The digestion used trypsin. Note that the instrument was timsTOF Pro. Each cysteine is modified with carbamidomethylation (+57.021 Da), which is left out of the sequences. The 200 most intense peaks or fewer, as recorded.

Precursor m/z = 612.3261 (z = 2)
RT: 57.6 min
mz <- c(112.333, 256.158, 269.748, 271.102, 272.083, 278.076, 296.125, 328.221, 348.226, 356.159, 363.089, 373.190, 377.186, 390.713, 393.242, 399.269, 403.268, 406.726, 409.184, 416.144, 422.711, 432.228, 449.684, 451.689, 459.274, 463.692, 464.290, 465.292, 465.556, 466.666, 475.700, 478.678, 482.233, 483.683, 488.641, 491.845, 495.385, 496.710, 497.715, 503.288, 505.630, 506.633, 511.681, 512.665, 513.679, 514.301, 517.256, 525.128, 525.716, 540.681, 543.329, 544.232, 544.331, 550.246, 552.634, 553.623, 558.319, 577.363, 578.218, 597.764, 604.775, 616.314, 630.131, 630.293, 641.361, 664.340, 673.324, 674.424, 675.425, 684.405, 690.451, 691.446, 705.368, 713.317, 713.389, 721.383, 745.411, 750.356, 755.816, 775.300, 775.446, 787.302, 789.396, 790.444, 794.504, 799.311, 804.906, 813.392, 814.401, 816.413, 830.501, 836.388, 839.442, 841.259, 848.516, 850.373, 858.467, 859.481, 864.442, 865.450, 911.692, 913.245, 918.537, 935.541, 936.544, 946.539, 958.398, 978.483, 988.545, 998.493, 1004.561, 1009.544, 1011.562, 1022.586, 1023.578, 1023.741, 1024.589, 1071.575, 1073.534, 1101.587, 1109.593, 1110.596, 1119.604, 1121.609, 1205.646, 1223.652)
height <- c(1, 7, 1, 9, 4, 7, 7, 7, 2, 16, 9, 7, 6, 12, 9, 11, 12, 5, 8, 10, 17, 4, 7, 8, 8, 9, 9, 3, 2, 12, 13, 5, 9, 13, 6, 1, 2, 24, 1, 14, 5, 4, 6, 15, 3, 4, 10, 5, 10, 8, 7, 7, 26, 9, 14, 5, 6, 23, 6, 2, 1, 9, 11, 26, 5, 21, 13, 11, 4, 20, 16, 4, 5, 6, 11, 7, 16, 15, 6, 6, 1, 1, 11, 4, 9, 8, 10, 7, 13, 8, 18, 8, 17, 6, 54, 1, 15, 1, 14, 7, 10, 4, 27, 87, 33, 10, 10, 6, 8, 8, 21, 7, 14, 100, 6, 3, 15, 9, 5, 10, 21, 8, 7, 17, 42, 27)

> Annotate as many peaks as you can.
* 393.242 = y3
* 464.290 = y4
* 577.363 = y5
* 690.451 = y6
* 848.516 = y8
* 935.541 = y9
* 1022.586 = y10
* 1109.593 = y11
* 978.483 = b10
* 830.501 = y8-H2O
* 918.537 = y9-NH3
* 459.274 = y9-H2O 2+
* 1004.561 = y10-H2O
* 503.288 = y10-NH3 2+
* 271.102 = b3-H2O
* 272.083 = b3-NH3
* 416.144 = b5-NH3
* 813.392 = b9-H2O
* 814.401 = b9-NH3
* 1223.652 = parent
* 328.221 = internal TIL
* 465.292 = y4 isotope
* 936.544 = y9 isotope
* 1110.596 = y11 isotope

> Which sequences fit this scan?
{"NSSSGTILAFVK": "99%"}

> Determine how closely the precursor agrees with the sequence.
The deviation from the calculated m/z of 612.3352 is -14.8 ppm.

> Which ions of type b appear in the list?
b10.

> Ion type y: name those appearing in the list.
y3, y4, y5, y6, y8, y9, y10 and y11.